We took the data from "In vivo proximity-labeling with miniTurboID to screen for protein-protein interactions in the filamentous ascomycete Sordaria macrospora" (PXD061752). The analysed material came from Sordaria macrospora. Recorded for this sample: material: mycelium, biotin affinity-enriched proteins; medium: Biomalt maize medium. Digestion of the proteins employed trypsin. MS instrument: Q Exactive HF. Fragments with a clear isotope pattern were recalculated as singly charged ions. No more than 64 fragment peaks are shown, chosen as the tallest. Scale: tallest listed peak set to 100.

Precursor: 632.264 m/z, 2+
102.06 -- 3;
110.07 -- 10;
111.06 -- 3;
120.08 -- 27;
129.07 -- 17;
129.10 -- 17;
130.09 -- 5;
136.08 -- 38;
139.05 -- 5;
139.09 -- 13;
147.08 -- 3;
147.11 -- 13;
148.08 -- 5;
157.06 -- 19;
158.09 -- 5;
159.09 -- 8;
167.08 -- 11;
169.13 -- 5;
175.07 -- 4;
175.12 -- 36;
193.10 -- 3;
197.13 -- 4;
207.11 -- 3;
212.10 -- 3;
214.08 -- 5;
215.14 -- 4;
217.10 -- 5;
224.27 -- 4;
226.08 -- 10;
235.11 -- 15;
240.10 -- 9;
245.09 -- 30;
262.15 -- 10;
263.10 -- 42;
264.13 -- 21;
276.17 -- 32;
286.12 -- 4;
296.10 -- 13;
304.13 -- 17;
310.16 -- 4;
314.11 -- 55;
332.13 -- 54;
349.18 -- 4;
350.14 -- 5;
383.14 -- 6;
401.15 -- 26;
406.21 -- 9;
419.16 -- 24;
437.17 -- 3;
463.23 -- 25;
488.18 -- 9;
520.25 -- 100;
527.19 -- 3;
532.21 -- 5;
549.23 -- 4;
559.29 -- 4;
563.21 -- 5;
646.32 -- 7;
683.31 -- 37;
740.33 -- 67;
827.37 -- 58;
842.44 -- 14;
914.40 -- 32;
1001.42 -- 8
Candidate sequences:
1. [+27.9949]-FSSSSGYGGGSSR, 0.70
2. FS[+27.9949]SSSGYGGGSSR, 0.20
Protein: Keratin, type I cytoskeletal 9 (KRT9, P35527)
Organism: Homo sapiens
Measured neutral mass: 1262.513 Da
Annotation (first sequence): 120.08 -> F immonium; 136.08 -> Y immonium; 147.08 -> internal SS-CO; 148.08 -> a1; 157.06 -> internal SS-H2O; 158.09 -> y1-NH3; 175.07 -> internal SS; 175.12 -> y1; 235.11 -> a2; 245.09 -> b2-H2O; 262.15 -> y2; 263.10 -> b2; 332.13 -> b3-H2O; 349.18 -> y3; 350.14 -> b3; 406.21 -> y4; 419.16 -> b4-H2O; 437.17 -> b4; 463.23 -> y5; 520.25 -> y6; 563.21 -> b6-H2O; 683.31 -> y7; 740.33 -> y8; 827.37 -> y9; 914.40 -> y10; 1001.42 -> y11